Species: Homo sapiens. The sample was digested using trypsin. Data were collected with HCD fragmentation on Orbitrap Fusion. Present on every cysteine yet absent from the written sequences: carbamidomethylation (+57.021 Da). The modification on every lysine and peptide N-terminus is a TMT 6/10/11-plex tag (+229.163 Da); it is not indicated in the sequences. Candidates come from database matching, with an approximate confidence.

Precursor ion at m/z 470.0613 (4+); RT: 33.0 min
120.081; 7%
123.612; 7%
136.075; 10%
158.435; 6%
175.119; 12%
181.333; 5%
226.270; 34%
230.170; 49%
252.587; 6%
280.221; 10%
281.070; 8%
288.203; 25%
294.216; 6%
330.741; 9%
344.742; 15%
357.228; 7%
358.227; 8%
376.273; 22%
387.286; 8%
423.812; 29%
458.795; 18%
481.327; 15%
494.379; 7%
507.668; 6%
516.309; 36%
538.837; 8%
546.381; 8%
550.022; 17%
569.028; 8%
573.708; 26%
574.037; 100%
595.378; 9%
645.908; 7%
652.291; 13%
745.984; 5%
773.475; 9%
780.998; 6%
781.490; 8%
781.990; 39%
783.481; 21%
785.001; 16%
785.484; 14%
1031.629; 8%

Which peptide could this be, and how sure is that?
#1 KTIDDLKK [0.99]

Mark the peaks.
230.17 cleaved tag | 294.22 b1(2+) | 344.74 b2(2+) | 376.27 y1 | 423.81 y3(2+) | 458.80 b4(2+) | 481.33 y4(2+) | 516.31 b5(2+) | 538.84 y5(2+) | 595.38 y6(2+) | 645.91 y7(2+)

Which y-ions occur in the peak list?
y1, y3, y4, y5, y6 and y7.

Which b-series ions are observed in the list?
b1, b2, b4 and b5.

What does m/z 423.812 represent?
The peak at m/z 423.812 is assigned to y3(2+), which represents the last 3 residues (LKK), charge 2+.